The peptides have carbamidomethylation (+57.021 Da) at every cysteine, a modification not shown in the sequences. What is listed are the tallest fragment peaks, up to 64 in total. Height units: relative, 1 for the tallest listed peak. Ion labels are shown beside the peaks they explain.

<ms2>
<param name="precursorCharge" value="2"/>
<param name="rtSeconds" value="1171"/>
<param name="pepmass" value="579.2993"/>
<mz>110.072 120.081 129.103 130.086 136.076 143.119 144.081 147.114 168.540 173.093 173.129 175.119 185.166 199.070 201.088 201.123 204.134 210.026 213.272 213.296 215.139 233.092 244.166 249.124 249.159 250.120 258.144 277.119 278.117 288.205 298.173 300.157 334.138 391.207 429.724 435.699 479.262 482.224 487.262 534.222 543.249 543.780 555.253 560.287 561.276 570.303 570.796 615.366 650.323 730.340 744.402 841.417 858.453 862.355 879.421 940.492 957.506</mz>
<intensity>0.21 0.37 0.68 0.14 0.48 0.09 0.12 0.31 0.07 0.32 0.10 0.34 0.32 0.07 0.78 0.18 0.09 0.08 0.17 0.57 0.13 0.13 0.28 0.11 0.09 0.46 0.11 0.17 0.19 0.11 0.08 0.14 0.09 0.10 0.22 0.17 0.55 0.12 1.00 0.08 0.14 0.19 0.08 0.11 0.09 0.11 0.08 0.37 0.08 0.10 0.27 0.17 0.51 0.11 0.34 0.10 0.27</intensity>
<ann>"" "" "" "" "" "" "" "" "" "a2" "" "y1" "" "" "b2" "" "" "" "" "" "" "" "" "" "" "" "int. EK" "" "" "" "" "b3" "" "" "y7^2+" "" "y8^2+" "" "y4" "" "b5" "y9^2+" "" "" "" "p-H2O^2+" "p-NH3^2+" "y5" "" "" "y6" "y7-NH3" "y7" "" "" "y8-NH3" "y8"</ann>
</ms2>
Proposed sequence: AEVNEKPNTR
Confidence in the match: 99%
Other possibilities: none close
Molecular formula: C47H80N16O18
Error: +0.3 ppm
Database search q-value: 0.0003
Organism: Danio rerio
Precursor neutral mass: 1156.584 Da
Peptide ends: one end was not made by the enzyme

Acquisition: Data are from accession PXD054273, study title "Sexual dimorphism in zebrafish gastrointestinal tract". The sample material stems from Danio rerio. Digestion of the proteins employed trypsin. MS2 spectra: HCD, acquired on Q Exactive HF.